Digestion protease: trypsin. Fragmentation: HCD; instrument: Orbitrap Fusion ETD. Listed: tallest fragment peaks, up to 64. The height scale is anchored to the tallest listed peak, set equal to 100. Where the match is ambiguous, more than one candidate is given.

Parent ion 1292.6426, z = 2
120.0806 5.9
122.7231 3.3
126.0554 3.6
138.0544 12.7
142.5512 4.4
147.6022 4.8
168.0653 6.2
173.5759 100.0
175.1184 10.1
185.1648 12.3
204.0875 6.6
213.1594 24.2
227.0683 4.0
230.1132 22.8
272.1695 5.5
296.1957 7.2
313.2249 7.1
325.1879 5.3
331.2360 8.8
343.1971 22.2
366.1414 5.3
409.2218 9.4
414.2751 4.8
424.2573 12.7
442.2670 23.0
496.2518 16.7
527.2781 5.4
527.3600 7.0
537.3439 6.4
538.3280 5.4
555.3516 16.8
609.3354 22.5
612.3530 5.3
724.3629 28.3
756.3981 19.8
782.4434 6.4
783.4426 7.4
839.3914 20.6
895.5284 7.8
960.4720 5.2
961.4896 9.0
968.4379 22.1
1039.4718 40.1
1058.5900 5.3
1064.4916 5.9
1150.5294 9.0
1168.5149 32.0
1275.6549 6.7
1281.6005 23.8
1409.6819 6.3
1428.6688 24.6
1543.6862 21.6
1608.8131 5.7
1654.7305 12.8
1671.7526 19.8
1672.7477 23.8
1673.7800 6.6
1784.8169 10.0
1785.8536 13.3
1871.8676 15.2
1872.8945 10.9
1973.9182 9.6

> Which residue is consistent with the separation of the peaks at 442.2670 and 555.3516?
gap=113.0846; residue=leucine or isoleucine (L/I); residue mass=113.0841

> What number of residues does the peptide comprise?
23 residues.

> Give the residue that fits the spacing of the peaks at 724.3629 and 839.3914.
The residue matching the gap of 115.0285 is aspartate (D), residue mass 115.0269.

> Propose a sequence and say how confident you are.
VLTQIGTSIQDFLEAEDDLSSFR
Reliability: very strong, 99%
Competing matches: none

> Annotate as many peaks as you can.
mz,ion
175.1184,y1
409.2218,y3
496.2518,y4
609.3354,y5
724.3629,y6
839.3914,y7
968.4379,y8
1039.4718,y9
1168.5149,y10
1281.6005,y11
1428.6688,y12
1543.6862,y13
1671.7526,y14
1871.8676,y16
213.1594,b2
442.2670,b4
555.3516,b5
1654.7305,y14-17
296.1957,b3-18
424.2573,b4-18
537.3439,b5-18
538.3280,b5-17
782.4434,b8-18
895.5284,b9-18
185.1648,a2
414.2751,a4
527.3600,a5
230.1132,internal TQ
325.1879,internal LTQ-18
343.1971,internal LTQ
120.0806,imm. F
1672.7477,y14+i

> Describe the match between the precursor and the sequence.
The calculated m/z equals 1292.6425; accordingly, the error equals +0.1 ppm.

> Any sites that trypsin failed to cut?
None.

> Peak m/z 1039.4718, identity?
The peak at m/z 1039.4718 belongs to y9, i.e. the last 9 residues (AEDDLSSFR), charge 1+.

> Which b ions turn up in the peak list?
b2, b4 and b5.